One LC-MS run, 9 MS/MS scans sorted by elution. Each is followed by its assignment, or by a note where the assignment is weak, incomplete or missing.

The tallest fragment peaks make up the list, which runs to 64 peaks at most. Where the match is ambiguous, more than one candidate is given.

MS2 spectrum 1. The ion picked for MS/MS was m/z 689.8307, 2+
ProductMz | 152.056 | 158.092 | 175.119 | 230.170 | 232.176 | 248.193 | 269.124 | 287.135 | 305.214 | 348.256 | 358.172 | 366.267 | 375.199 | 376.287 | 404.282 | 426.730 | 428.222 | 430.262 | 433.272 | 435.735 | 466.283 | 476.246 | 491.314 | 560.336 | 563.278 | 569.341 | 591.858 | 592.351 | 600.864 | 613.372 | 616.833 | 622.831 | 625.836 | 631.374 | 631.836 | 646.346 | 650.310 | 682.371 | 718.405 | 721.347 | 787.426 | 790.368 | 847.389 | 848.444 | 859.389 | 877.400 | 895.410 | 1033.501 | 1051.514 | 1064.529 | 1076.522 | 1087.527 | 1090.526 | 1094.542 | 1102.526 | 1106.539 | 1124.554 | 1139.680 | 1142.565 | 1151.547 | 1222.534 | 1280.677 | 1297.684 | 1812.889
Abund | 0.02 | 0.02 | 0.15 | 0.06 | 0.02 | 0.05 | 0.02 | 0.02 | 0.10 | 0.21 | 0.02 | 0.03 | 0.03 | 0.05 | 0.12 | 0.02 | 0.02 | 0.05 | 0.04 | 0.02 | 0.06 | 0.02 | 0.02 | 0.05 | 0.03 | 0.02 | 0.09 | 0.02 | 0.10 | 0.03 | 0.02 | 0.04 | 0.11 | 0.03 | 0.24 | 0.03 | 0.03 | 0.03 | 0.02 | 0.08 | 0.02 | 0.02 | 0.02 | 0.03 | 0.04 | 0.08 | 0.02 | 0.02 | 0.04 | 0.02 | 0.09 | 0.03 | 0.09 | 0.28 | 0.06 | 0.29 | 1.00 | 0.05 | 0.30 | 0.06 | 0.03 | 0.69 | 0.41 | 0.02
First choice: [TMTpro]-VSS[Phospho]ASSTAER (90%)
Elemental formula: C46[13C]7H93N14[15N]2O24P | Organism: Mus musculus
Annotation: {"y1": 175.119, "b1": 404.282, "cleaved tag": 305.214, "y7": 721.347, "y9-H3PO4": 877.400, "a1": 376.287, "b3-H3PO4": 560.336, "y6": 650.310, "b4-H3PO4": 631.374, "y3": 375.199, "y5": 563.278, "y4": 476.246, "y8-H3PO4": 790.368, "y2-NH3": 287.135, "y1-NH3": 158.092, "y3-NH3": 358.172, "b2": 491.314, "b5-H3PO4": 718.405}

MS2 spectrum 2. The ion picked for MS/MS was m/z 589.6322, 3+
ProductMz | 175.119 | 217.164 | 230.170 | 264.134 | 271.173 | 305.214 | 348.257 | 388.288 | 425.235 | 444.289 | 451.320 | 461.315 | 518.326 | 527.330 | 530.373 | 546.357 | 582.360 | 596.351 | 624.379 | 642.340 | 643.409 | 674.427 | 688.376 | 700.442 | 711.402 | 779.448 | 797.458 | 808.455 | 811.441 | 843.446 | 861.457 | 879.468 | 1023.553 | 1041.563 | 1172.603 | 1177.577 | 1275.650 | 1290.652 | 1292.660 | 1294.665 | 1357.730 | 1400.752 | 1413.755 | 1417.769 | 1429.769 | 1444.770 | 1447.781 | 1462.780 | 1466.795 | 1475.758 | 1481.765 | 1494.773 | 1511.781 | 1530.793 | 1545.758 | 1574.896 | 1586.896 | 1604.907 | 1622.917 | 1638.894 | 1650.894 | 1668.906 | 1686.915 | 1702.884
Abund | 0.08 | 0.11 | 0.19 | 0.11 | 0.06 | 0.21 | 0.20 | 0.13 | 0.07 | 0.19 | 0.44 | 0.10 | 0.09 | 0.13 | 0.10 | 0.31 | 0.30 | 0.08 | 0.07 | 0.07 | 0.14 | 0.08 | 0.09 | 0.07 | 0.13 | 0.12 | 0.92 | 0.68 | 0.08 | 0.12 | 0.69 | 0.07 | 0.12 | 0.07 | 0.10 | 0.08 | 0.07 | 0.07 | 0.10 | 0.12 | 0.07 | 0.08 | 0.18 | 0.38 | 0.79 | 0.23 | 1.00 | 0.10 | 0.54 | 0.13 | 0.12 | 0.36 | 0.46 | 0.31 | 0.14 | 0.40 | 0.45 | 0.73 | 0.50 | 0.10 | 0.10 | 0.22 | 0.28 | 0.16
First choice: [TMTpro]-RPM[Oxidation]SS[Phospho]PEMK[TMTpro] (85%); or [TMTpro]-RPM[Oxidation]S[Phospho]SPEMK[TMTpro] (15%)
Positional isomers that this scan does not fully resolve.
Elemental formula: C59[13C]14H126N15[15N]4O24PS2 | Organism: Mus musculus
Annotation (top candidate): {"b5-H3PO4": 861.457, "y4": 808.455, "y1": 451.320, "y2": 582.360, "cleaved tag": 305.214, "y3": 711.402, "a2": 530.373, "b1": 461.315, "b3-NH3": 688.376, "b2-NH3++": 271.173}

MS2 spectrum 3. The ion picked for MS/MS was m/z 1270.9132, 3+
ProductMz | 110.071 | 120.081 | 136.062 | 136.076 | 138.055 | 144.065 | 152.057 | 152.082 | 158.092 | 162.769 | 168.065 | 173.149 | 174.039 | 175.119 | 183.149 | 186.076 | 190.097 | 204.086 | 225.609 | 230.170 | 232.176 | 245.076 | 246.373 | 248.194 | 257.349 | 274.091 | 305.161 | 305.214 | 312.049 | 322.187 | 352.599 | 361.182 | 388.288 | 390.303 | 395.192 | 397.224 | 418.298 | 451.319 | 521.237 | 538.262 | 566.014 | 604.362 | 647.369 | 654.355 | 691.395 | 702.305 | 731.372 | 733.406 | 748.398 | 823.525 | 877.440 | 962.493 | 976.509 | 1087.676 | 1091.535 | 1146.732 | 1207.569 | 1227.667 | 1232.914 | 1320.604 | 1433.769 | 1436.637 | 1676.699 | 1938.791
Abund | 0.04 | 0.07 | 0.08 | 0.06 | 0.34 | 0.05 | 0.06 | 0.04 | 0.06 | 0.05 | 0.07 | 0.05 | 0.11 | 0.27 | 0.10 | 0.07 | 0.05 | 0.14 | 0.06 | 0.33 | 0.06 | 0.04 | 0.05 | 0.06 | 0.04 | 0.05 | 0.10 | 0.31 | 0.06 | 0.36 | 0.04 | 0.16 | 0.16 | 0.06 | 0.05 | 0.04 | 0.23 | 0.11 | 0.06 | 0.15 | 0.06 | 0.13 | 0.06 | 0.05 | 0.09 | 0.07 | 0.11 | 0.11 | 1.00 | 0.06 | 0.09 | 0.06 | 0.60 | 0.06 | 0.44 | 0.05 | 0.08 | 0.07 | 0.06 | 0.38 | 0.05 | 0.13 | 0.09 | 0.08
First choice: [TMTpro]-LGEESK[TMTpro]EPLS[Phospho]DEDEEDNDDVEPISEFR (85%)
Elemental formula: C145[13C]14H247N34[15N]4O67P | Organism: Mus musculus
Annotation: {"y6": 748.398, "y8": 976.509, "y9": 1091.535, "y11": 1320.604, "y2": 322.187, "cleaved tag": 305.214, "y1": 175.119, "b1": 418.298, "y4": 538.262, "b3": 604.362, "b4": 733.406, "y6-NH3": 731.372, "y2-NH3": 305.161, "y14-NH3": 1676.699, "b7++": 691.395, "y7": 877.440, "imm F": 120.081, "y4-NH3": 521.237, "a1": 390.303, "y1-NH3": 158.092, "internal-DE": 245.076}

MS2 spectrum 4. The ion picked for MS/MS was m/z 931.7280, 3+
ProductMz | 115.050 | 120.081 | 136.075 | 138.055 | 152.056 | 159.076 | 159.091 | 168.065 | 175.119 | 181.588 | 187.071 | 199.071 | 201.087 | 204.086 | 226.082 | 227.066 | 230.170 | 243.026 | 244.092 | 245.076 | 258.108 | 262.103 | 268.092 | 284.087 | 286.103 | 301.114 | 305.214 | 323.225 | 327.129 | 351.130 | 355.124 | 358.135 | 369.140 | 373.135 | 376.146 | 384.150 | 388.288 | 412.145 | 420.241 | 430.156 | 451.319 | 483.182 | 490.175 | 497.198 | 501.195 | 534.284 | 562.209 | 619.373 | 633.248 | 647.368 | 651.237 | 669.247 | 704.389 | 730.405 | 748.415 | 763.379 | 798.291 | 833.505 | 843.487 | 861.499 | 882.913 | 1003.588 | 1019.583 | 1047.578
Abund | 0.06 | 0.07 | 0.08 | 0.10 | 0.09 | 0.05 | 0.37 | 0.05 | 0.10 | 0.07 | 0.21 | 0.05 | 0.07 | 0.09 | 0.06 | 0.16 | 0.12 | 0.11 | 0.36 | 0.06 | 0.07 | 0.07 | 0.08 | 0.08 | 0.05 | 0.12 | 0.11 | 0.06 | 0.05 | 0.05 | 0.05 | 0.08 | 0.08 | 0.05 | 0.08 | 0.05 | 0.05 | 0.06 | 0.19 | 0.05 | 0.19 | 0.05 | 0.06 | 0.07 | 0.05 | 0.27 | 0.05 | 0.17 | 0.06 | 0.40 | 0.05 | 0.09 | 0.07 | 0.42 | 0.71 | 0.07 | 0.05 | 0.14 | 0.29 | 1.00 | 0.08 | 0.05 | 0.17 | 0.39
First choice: [TMTpro]-DNLTLWTS[Phospho]DTQGDEAEAGEGGEN (50%); or [TMTpro]-DNLTLWT[Phospho]SDTQGDEAEAGEGGEN (25%); or [TMTpro]-DNLTLWTSDT[Phospho]QGDEAEAGEGGEN (15%)
Positional isomers that this scan does not fully resolve.
Organism: Mus musculus
Annotation (top candidate): {"b5": 861.499, "b4": 748.415, "b4-H2O": 730.405, "b3": 647.368, "b6": 1047.578, "imm W": 159.091, "y2-H2O": 244.092, "b5-H2O": 843.487, "b2": 534.284, "internal-GE": 187.071, "b1": 420.241, "a6": 1019.583, "a3": 619.373, "a5": 833.505, "y3-H2O": 301.114, "cleaved tag": 305.214, "y4": 376.146, "y4-H2O": 358.135, "internal-EA": 201.087, "y2": 262.103, "internal-EAG": 258.108, "y2-NH3": 245.076, "y7": 633.248, "y1-H2O": 115.050, "internal-GE-CO": 159.076, "internal-QGDE": 430.156, "y6": 562.209, "internal-GDEA": 373.135}

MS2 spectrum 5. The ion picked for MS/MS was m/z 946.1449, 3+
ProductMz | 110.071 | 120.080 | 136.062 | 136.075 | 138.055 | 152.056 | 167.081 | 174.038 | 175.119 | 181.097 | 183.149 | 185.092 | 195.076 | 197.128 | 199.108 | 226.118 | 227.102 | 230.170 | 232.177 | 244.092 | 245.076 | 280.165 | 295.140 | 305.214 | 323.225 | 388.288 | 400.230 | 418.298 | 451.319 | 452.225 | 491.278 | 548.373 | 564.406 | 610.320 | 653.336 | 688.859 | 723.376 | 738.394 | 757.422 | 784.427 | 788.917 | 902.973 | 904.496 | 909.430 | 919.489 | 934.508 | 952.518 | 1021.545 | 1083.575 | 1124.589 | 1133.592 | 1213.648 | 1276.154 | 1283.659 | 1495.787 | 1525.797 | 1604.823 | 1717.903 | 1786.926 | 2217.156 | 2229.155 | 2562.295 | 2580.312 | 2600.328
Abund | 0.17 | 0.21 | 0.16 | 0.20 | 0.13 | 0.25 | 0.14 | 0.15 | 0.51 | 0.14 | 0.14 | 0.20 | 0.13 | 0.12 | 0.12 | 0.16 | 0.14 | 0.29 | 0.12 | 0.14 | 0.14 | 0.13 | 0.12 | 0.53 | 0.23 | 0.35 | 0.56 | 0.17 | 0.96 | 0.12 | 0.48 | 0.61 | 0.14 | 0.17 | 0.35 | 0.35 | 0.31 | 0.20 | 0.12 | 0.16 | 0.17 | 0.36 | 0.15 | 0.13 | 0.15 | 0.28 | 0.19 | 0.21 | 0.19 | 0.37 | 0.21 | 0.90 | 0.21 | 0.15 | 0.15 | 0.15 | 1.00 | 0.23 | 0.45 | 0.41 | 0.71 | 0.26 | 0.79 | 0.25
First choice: [TMTpro]-ADGPRPSLDYVELSPLAPSS[Phospho]PQR (80%); or [TMTpro]-ADGPRPSLDYVELSPLAPS[Phospho]SPQR (10%)
Positional isomers that this scan does not fully resolve.
Organism: Mus musculus
Annotation (top candidate): {"b12": 1604.823, "b9": 1213.648, "y3": 400.230, "cleaved tag": 305.214, "y1": 175.119, "b2": 491.278, "b14-H2O": 1786.926, "y21-H3PO4++": 1124.589, "b14++": 902.973, "y6-H3PO4": 653.336, "b10++": 688.859, "y9-H3PO4": 934.508, "b13": 1717.903, "y10-H3PO4": 1021.545, "imm Y": 136.075, "b11++": 738.394, "b18-NH3++": 1083.575, "b5-NH3": 784.427, "y14-H3PO4": 1525.797}

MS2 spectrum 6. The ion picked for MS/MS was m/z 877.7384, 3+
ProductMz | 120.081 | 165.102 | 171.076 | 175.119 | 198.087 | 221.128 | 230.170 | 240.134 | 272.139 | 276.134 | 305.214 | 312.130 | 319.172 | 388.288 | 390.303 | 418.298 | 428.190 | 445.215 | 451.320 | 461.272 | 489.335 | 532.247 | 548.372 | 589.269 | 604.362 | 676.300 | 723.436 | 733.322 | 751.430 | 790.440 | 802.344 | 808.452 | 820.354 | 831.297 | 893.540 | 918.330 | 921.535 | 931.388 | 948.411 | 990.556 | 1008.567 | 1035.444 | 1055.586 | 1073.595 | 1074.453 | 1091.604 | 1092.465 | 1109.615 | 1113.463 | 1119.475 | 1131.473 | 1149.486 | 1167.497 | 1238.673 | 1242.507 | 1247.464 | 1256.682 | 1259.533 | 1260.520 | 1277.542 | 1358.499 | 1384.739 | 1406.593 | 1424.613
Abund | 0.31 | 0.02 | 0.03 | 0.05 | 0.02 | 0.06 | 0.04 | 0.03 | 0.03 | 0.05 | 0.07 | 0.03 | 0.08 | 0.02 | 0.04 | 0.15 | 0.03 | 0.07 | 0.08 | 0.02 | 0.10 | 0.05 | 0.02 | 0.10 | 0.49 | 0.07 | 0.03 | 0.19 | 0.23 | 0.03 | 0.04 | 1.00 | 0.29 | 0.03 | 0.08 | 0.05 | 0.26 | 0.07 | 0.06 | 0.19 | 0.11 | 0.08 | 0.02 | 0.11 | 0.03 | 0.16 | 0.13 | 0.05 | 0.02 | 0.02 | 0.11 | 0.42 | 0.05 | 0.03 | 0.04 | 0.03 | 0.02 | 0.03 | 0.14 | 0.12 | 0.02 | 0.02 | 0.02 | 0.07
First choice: [TMTpro]-LADFGLSTFQGGSQSGSGSGS[Phospho]GSR (85%); or [TMTpro]-LADFGLSTFQGGSQSGSGS[Phospho]GSGSR (10%)
Positional isomers that this scan does not fully resolve.
Elemental formula: C100[13C]7H169N30[15N]2O43P | Organism: Mus musculus
Annotation (top candidate): {"b5": 808.452, "b3": 604.362, "y14-H3PO4": 1149.486, "imm F": 120.081, "y10-H3PO4": 820.354, "b6": 921.535, "b4": 751.430, "y9-H3PO4": 733.322, "b7-H2O": 990.556, "b8-H2O": 1091.604, "b1": 418.298, "y13-H3PO4": 1092.465, "y15-H3PO4": 1277.542, "b7": 1008.567, "y7-H3PO4": 589.269, "b2": 489.335, "a6": 893.540, "y12-H3PO4": 1035.444, "y3": 319.172, "y5-H3PO4": 445.215, "y8-H3PO4": 676.300, "y16-H3PO4": 1424.613, "cleaved tag": 305.214, "y11-H3PO4": 948.411, "y10": 918.330, "internal-FQ": 276.134, "y1": 175.119, "y6-H3PO4": 532.247, "b8": 1109.615, "a1": 390.303, "y14": 1247.464, "b9-H2O": 1238.673, "y9": 831.297, "a4": 723.436, "b5-H2O": 790.440, "b9": 1256.682, "y15-NH3": 1358.499, "b10": 1384.739}

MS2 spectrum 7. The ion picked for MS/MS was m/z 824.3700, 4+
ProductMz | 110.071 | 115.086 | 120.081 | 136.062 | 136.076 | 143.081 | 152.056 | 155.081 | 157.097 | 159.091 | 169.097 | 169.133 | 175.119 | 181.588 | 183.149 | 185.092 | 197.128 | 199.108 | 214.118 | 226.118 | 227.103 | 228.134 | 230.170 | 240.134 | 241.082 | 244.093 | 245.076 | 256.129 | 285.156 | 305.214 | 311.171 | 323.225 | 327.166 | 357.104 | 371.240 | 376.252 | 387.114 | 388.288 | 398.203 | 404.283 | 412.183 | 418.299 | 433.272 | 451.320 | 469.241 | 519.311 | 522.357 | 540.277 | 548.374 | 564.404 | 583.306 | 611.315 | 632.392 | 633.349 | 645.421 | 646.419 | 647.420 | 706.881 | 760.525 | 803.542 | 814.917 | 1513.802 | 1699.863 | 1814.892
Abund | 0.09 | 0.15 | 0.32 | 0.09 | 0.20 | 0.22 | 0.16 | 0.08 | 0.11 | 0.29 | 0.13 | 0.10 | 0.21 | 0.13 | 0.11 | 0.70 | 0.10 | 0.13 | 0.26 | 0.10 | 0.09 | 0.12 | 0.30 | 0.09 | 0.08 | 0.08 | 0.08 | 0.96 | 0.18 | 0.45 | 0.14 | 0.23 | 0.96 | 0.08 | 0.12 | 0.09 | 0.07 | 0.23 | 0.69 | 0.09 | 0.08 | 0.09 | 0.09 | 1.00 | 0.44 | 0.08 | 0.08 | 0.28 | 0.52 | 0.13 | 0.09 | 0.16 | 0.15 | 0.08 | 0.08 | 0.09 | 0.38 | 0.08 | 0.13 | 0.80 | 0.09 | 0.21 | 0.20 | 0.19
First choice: [Acetyl]-AAAAAAAAAAGDSDS[Phospho]WDADTFSMEDPVRK[TMTpro] (50%); or [Acetyl]-AAAAAAAAAAGDS[Phospho]DSWDADTFSMEDPVRK[TMTpro] (45%)
Positional isomers that this scan does not fully resolve.
Annotation (top candidate): {"y1": 451.320, "b3": 256.129, "b4": 327.166, "y4": 803.542, "b2": 185.092, "b5": 398.203, "cleaved tag": 305.214, "b6": 469.241, "imm F": 120.081, "imm W": 159.091, "b7": 540.277, "internal-AAA": 214.118, "internal-AA": 143.081, "y10": 1513.802, "y12": 1699.863, "y13": 1814.892, "internal-AAAA": 285.156, "b8": 611.315, "internal-AA-CO": 115.086, "a3": 228.134, "a2": 157.097, "internal-PV": 197.128, "internal-PV-CO": 169.133, "y11++": 814.917, "y9++": 706.881, "y8++": 633.349, "internal-AGD": 244.093, "internal-ED": 245.076}

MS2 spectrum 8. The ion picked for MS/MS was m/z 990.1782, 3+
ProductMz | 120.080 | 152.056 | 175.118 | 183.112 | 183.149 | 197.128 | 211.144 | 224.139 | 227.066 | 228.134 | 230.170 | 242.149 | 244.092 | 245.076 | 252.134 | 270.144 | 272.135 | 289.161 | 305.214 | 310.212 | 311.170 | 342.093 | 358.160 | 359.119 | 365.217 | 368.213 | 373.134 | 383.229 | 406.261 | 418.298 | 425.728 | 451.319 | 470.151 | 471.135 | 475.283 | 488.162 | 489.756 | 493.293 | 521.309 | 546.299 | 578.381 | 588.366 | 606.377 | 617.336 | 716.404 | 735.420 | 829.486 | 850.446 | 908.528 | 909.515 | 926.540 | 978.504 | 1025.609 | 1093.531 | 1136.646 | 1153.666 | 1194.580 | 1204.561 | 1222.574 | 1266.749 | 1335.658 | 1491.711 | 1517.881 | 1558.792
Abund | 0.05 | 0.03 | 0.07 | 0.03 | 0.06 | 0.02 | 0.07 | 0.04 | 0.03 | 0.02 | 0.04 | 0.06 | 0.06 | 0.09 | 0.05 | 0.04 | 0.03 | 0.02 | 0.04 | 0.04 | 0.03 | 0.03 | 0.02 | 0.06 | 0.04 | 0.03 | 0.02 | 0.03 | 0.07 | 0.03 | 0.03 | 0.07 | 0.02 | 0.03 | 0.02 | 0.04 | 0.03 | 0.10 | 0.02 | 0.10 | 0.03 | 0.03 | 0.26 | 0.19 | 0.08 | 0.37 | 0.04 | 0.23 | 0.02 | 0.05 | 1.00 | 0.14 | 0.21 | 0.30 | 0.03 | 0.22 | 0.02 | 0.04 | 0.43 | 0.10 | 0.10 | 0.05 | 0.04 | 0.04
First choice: [TMTpro]-TSIEDQDELSS[Phospho]LLQVPLVAGTVNR (50%); or [TMTpro]-TSIEDQDELS[Phospho]SLLQVPLVAGTVNR (50%)
Positional isomers that this scan does not fully resolve.
Organism: Mus musculus
Annotation (top candidate): {"y9": 926.540, "b8": 1222.574, "b4": 735.420, "b7": 1093.531, "b3": 606.377, "b5": 850.446, "y11": 1153.666, "y10": 1025.609, "y6": 617.336, "b6": 978.504, "b2": 493.293, "b9": 1335.658, "y12": 1266.749, "y5": 546.299, "internal-ED": 245.076, "y7": 716.404, "y1": 175.118, "internal-PL": 211.144, "b1": 406.261, "internal-PL-CO": 183.149, "internal-DQD": 359.119, "internal-LQ": 242.149, "internal-DQ": 244.092, "b11-H3PO4": 1491.711, "y9-NH3": 909.515, "internal-EDQD": 488.162, "y8": 829.486, "cleaved tag": 305.214, "internal-VPL": 310.212, "b8-H2O": 1204.561, "a3": 578.381, "b3-H2O": 588.366, "internal-ED-H2O": 227.066, "y11-NH3": 1136.646, "y2-NH3": 272.135, "y2": 289.161, "y9-H2O": 908.528, "internal-EDQ": 373.134, "internal-VP": 197.128, "a8": 1194.580, "internal-IED": 358.160, "internal-QV": 228.134, "b2-H2O": 475.283}

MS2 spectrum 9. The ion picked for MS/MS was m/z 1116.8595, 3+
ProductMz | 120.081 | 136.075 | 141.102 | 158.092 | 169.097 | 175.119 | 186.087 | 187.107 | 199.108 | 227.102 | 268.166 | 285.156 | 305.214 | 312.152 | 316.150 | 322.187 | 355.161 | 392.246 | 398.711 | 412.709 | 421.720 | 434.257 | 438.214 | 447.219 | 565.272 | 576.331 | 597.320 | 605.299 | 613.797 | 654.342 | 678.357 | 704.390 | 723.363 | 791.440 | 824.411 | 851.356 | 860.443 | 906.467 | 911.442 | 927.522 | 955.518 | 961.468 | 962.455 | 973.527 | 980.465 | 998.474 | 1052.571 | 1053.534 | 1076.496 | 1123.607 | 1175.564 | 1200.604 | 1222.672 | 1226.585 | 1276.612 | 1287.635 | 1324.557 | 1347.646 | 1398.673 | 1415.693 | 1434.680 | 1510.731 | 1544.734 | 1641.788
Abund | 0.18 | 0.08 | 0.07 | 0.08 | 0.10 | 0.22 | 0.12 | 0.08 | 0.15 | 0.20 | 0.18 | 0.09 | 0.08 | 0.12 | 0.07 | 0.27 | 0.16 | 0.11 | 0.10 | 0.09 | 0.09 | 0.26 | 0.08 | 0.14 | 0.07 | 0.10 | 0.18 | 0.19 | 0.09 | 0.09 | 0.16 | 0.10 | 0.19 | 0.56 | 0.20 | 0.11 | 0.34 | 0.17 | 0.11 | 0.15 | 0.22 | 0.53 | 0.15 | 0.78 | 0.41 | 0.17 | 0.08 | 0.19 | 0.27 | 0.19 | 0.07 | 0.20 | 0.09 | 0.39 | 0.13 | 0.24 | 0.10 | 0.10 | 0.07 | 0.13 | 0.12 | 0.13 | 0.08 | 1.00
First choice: [TMTpro]-EYGS[Phospho]TSSIDVQGVPEQSFFDILNEFR (65%); or [TMTpro]-EYGSTS[Phospho]SIDVQGVPEQSFFDILNEFR (10%); or [TMTpro]-EYGST[Phospho]SSIDVQGVPEQSFFDILNEFR (10%); or [TMTpro]-EYGSTSS[Phospho]IDVQGVPEQSFFDILNEFR (10%)
Positional isomers that this scan does not fully resolve.
Organism: Mus musculus
Annotation (top candidate): {"y13": 1641.788, "y6": 791.440, "b9-H3PO4": 1226.585, "y2": 322.187, "b1": 434.257, "y10": 1287.635, "y1": 175.119, "y9": 1200.604, "b5-H3PO4": 824.411, "internal-PE": 227.102, "y8": 1053.534, "b4-H3PO4": 723.363, "imm F": 120.081, "b2": 597.320, "y7": 906.467, "b7-H3PO4": 998.474, "internal-PEQ": 355.161, "y5": 678.357, "internal-PE-CO": 199.108, "y11": 1415.693, "b12-H3PO4": 1510.731, "internal-QG": 186.087, "b6-H3PO4": 911.442, "b9": 1324.557, "internal-VQG": 285.156, "b3": 654.342, "imm Y": 136.075, "y1-NH3": 158.092, "cleaved tag": 305.214, "y12": 1544.734, "y4": 565.272, "internal-SID": 316.150, "y11-NH3": 1398.673}

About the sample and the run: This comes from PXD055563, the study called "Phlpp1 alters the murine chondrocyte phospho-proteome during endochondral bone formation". Origin (species): Mus musculus. The sample: material: chondrocytes; extract: phosphopeptide enriched (Fe-NTA); fraction: 09. Cleavage enzyme: trypsin. Measured on Orbitrap Fusion Lumos.